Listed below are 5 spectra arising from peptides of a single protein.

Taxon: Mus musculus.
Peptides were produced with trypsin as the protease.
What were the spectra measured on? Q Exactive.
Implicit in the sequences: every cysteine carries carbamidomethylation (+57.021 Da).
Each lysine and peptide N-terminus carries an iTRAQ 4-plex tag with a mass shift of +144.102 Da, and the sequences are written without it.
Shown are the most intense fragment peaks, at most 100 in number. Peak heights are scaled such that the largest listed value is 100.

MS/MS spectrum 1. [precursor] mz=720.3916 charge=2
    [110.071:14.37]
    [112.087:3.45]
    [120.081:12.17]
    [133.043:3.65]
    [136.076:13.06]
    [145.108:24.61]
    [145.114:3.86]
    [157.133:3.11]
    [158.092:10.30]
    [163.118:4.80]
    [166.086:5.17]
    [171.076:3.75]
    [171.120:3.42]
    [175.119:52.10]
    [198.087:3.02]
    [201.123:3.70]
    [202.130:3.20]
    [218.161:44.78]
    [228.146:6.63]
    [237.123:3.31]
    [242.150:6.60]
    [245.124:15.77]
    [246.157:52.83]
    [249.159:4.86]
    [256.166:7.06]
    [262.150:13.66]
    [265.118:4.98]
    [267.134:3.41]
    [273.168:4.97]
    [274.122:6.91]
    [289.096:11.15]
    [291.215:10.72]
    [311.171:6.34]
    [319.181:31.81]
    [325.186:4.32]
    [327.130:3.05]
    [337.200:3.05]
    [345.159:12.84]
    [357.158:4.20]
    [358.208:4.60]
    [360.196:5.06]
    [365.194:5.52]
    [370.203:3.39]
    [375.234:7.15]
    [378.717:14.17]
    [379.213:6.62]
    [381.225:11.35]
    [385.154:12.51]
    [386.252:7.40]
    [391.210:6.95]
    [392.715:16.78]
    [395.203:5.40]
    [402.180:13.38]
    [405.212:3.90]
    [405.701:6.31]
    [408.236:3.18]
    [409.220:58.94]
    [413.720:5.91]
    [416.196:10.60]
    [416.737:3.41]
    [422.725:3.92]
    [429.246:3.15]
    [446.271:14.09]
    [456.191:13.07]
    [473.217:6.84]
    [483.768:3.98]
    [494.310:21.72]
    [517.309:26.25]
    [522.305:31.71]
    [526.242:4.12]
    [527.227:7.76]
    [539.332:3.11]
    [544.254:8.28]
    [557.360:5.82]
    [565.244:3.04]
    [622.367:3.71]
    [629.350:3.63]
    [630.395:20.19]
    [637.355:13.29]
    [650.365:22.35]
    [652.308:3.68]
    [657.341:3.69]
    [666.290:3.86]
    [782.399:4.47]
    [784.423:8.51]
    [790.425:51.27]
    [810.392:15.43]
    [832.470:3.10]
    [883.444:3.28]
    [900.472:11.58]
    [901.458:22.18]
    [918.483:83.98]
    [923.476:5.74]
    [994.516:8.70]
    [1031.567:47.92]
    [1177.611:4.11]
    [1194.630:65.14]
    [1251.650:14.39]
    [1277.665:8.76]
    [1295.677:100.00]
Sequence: TYIQCIAAISR 99%
Identified fragments: {"112.087": "imm R-NH3", "133.043": "imm C(cam)", "136.076": "imm Y", "145.108": "cleaved tag", "158.092": "y1-NH3", "175.119": "y1", "201.123": "internal-IS", "218.161": "a1", "242.150": "internal-IQ", "245.124": "y2-NH3", "246.157": "b1", "256.166": "internal-IAA", "262.150": "y2", "274.122": "internal-CI", "289.096": "internal-QC", "345.159": "internal-CIA", "358.208": "y3-NH3", "375.234": "y3", "381.225": "a2", "391.210": "b2-H2O", "402.180": "internal-IQC", "405.212": "internal-YIQ", "409.220": "b2", "416.196": "internal-CIAA", "429.246": "y4-NH3", "446.271": "y4", "473.217": "internal-QCIA", "494.310": "a3", "517.309": "y5", "522.305": "b3", "565.244": "internal-YIQC", "622.367": "a4", "630.395": "y6", "650.365": "b4", "782.399": "a5", "790.425": "y7", "810.392": "b5", "900.472": "y8-H2O", "901.458": "y8-NH3", "918.483": "y8", "923.476": "b6", "994.516": "b7", "1031.567": "y9", "1177.611": "y10-NH3", "1194.630": "y10"}

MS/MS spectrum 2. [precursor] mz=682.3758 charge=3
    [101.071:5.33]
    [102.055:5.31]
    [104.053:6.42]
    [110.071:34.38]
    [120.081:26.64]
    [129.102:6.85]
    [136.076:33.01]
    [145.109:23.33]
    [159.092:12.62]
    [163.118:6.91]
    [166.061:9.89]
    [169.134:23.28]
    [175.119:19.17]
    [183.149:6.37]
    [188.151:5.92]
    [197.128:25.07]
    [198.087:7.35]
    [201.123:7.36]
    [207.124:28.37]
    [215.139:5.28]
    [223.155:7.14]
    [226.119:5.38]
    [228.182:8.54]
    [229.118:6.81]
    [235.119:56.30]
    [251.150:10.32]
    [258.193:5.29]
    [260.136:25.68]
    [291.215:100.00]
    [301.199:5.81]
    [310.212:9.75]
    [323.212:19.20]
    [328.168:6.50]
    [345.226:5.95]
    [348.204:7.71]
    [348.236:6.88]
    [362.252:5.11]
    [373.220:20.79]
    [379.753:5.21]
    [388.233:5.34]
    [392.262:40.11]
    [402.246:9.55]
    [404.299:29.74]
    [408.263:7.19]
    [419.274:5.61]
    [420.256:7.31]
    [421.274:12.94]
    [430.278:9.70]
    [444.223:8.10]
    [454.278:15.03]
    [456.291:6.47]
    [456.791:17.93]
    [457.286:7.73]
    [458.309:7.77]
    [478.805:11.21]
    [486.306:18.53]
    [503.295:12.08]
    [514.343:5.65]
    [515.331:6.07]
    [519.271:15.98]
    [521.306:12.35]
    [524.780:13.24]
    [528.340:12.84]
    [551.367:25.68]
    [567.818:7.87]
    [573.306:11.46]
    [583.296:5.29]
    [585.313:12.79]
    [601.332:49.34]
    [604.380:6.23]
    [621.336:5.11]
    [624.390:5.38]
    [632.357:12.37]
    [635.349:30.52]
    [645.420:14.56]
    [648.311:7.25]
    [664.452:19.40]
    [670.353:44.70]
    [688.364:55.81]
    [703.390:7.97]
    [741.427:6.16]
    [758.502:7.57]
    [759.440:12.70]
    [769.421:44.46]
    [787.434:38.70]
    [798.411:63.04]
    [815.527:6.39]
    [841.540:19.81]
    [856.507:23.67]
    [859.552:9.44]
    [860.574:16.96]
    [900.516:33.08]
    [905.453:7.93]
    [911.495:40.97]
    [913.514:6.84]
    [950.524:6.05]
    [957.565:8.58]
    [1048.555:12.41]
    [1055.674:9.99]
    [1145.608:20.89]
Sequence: DLLDSVLPHLYNETK 99%
Identified fragments: {"102.055": "imm E", "110.071": "imm H", "136.076": "imm Y", "145.109": "cleaved tag", "201.123": "internal-LD-CO", "207.124": "internal-PH-CO", "223.155": "internal-HL-CO", "229.118": "internal-LD", "235.119": "internal-PH", "251.150": "internal-HL", "260.136": "b1", "291.215": "y1", "310.212": "internal-VLP", "345.226": "a2", "348.204": "internal-LPH", "373.220": "b2", "392.262": "y2", "458.309": "a3", "486.306": "b3", "503.295": "y3-H2O", "521.306": "y3", "524.780": "y7(2+)", "567.818": "b9(2+)", "573.306": "y8(2+)", "601.332": "b4", "621.336": "y9-NH3(2+)", "635.349": "y4", "670.353": "b5-H2O", "688.364": "b5", "759.440": "a6", "769.421": "b6-H2O", "787.434": "b6", "798.411": "y5", "900.516": "b7", "911.495": "y6", "1048.555": "y7", "1145.608": "y8"}

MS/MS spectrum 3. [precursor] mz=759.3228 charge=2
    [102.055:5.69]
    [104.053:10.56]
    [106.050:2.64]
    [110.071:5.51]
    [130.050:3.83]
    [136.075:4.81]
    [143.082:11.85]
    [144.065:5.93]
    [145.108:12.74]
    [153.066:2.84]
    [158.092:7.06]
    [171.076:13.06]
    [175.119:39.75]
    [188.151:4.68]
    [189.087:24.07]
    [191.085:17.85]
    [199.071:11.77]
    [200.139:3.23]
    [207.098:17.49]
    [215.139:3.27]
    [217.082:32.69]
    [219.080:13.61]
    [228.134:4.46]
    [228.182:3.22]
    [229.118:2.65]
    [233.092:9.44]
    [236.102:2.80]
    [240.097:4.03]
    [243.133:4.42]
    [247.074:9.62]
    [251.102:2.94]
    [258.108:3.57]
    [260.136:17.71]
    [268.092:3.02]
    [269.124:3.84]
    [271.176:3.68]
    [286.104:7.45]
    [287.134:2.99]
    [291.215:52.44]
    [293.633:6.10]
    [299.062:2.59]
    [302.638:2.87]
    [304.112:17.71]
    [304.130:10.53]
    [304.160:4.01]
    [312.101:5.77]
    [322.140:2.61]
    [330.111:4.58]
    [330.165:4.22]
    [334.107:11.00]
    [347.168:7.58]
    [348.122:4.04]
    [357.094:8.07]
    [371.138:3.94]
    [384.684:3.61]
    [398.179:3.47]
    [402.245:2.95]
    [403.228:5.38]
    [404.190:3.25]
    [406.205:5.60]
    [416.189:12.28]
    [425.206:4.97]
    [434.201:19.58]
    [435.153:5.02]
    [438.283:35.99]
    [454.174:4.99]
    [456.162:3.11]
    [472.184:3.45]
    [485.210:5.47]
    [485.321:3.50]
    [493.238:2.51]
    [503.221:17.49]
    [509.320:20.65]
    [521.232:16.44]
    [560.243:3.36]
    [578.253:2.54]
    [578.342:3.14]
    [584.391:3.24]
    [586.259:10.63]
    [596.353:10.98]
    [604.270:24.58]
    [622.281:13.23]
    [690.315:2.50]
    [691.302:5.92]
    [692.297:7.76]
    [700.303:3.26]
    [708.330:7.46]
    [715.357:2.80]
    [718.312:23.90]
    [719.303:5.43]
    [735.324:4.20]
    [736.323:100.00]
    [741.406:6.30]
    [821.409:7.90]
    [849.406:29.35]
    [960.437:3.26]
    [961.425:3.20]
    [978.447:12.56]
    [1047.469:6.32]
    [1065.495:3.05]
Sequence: DSSSTNLESMDTS 99%
Identified fragments: {"102.055": "imm E", "104.053": "imm M", "106.050": "y1", "145.108": "cleaved tag", "189.087": "y2-H2O", "191.085": "internal-SM-CO", "199.071": "internal-ES-H2O", "200.139": "internal-NL-CO", "207.098": "y2", "215.139": "internal-LE-CO", "217.082": "internal-ES", "219.080": "internal-SM", "228.134": "internal-NL", "243.133": "internal-LE", "247.074": "internal-MD", "260.136": "b1", "304.112": "y3-H2O", "330.111": "internal-ESM-H2O", "330.165": "internal-LES", "334.107": "internal-SMD", "347.168": "b2", "348.122": "internal-ESM", "406.205": "a3", "416.189": "b3-H2O", "434.201": "b3", "435.153": "y4-H2O", "493.238": "a4", "503.221": "b4-H2O", "521.232": "b4", "604.270": "b5-H2O", "622.281": "b5", "708.330": "a6", "718.312": "b6-H2O", "719.303": "b6-NH3", "736.323": "b6", "821.409": "a7", "849.406": "b7", "960.437": "b8-H2O", "961.425": "b8-NH3", "978.447": "b8", "1047.469": "b9-H2O"}

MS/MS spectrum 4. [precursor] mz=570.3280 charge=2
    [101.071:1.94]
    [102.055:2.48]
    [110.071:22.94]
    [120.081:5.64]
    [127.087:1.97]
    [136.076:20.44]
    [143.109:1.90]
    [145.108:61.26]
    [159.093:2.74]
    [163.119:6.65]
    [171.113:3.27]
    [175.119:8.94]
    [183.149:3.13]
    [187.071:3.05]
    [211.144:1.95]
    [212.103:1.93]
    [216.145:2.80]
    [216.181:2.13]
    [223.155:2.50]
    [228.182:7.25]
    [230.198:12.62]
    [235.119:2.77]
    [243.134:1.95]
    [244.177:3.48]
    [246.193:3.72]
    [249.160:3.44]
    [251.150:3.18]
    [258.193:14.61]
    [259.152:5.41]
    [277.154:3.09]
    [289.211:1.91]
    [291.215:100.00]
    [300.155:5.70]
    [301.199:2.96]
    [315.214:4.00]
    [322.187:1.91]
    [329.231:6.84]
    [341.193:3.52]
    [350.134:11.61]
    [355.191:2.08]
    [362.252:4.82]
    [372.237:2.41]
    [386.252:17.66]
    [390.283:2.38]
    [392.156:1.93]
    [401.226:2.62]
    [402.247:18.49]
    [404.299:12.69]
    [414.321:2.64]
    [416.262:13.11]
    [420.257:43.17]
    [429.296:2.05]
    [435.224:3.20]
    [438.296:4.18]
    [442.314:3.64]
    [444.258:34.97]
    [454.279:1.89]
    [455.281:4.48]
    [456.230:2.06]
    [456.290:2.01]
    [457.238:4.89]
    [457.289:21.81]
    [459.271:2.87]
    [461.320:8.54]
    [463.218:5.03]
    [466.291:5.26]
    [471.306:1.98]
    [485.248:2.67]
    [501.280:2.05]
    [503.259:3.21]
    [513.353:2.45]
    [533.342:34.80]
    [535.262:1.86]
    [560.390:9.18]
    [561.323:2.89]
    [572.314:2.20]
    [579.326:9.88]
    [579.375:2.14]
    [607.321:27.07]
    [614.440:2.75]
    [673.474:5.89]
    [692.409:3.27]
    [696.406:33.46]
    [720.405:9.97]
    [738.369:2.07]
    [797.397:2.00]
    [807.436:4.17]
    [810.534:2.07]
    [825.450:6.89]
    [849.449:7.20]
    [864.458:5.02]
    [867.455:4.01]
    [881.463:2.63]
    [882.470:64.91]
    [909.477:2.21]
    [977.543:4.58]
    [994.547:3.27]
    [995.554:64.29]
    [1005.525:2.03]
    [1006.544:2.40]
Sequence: IGEYLEK 99%
Identified fragments: {"102.055": "imm E", "136.076": "imm Y", "145.108": "cleaved tag", "187.071": "internal-GE", "230.198": "a1", "243.134": "internal-LE", "249.160": "internal-YL-CO", "258.193": "b1", "277.154": "internal-YL", "291.215": "y1", "315.214": "b2", "350.134": "internal-GEY", "402.247": "y2-H2O", "416.262": "a3", "420.257": "y2", "444.258": "b3", "463.218": "internal-GEYL", "533.342": "y3", "561.323": "parent-H2O(2+)", "579.326": "a4", "607.321": "b4", "692.409": "a5", "696.406": "y4", "720.405": "b5", "807.436": "y5-H2O", "825.450": "y5", "849.449": "b6", "864.458": "y6-H2O", "882.470": "y6"}

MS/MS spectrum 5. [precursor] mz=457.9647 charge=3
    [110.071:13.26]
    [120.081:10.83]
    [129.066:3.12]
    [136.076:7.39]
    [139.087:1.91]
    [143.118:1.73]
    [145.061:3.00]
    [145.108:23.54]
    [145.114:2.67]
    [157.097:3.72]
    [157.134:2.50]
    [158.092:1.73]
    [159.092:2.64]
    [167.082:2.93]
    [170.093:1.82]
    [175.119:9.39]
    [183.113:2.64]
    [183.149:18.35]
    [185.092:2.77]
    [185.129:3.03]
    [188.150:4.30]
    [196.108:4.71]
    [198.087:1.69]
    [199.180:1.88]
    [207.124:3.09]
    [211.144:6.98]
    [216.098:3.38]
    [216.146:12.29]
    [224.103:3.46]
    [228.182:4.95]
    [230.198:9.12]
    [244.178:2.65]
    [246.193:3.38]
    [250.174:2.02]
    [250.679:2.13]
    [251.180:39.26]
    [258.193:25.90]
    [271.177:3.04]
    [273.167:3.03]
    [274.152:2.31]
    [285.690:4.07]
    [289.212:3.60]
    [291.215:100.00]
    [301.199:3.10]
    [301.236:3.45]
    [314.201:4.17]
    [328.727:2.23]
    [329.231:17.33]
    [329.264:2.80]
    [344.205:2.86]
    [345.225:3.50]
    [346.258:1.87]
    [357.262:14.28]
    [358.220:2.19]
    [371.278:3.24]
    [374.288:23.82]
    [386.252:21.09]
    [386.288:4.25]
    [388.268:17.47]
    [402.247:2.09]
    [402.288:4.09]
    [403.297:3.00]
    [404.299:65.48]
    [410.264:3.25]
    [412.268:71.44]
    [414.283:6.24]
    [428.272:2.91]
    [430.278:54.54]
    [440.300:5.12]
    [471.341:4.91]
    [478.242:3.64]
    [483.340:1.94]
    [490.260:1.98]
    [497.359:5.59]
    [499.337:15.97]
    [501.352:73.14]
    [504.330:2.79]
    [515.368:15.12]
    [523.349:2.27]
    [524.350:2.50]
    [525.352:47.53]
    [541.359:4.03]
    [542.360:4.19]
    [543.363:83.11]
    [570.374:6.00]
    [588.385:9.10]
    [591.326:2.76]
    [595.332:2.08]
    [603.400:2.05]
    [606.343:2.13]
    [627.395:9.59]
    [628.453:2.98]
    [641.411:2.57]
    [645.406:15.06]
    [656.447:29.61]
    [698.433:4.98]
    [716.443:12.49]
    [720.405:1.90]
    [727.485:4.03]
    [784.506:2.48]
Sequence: ALTLIAGSPLK 99%
Identified fragments: {"129.066": "internal-AG", "145.061": "internal-GS", "145.108": "cleaved tag", "157.097": "internal-SP-CO", "157.134": "internal-IA-CO", "167.082": "internal-SP-H2O", "183.149": "internal-PL-CO", "185.092": "internal-SP", "185.129": "internal-IA", "188.150": "a1", "198.087": "internal-AGS-H2O", "211.144": "internal-PL", "216.098": "internal-AGS", "216.146": "b1", "251.180": "y3(2+)", "285.690": "y4-H2O(2+)", "291.215": "y1", "301.236": "a2", "314.201": "y5-H2O(2+)", "329.231": "b2", "386.252": "y10(3+)", "386.288": "y2-H2O", "402.288": "a3", "404.299": "y2", "412.268": "b3-H2O", "430.278": "b3", "483.340": "y3-H2O", "501.352": "y3", "515.368": "a4", "525.352": "b4-H2O", "543.363": "b4", "570.374": "y4-H2O", "588.385": "y4", "627.395": "y5-H2O", "628.453": "a5", "645.406": "y5", "656.447": "b5", "698.433": "y6-H2O", "716.443": "y6", "727.485": "b6", "784.506": "b7"}

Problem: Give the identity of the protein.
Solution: Cullin-associated NEDD8-dissociated protein 1 (Cand1, Q6ZQ38).

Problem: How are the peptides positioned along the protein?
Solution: TYIQCIAAISR (233-243), IGEYLEK (249-255), ALTLIAGSPLK (631-641), DLLDSVLPHLYNETK (1043-1057), DSSSTNLESMDTS (1218-1230).

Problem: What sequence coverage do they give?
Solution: Sequence coverage is 5% (57 of 1230 residues).